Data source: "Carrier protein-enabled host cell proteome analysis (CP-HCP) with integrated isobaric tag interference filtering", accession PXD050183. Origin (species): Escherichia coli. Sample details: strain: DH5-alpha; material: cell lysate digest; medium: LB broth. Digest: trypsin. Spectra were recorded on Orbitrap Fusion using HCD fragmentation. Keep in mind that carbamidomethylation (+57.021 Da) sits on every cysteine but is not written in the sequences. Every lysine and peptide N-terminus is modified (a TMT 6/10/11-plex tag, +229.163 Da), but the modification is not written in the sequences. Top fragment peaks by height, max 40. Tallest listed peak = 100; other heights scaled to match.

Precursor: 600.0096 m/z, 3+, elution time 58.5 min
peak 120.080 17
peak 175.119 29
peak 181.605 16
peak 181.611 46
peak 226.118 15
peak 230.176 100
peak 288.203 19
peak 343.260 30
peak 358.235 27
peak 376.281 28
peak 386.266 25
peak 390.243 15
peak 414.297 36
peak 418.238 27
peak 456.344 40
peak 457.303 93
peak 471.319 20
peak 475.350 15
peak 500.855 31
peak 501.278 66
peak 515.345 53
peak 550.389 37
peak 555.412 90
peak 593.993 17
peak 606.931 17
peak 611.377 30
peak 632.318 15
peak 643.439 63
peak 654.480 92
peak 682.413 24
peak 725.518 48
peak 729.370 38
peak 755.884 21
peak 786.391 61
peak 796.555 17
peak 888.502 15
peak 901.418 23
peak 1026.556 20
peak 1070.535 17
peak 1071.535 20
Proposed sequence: ILVVAATDGPMPQTR, confident, 99%
PTMs: only the fixed ones | Calculated monoisotopic mass: 1797.0021 Da | Matched intensity: 41% | Cleavages seen: 12 of 14 | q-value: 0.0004 | Neutral mass: 1797.007 Da
Fragment matches:
- b(4), 654.48
- b(3), 555.41
- y(4), 501.28
- y(7), 786.39
- b(5), 725.52
- b(2), 456.34
- y(6), 729.37
- b(1), 343.26
- y(1), 175.12
- y(8), 901.42
- parent-H2O^3, 593.99
- b(6), 796.56
- internal PQ, 226.12
- y(5), 632.32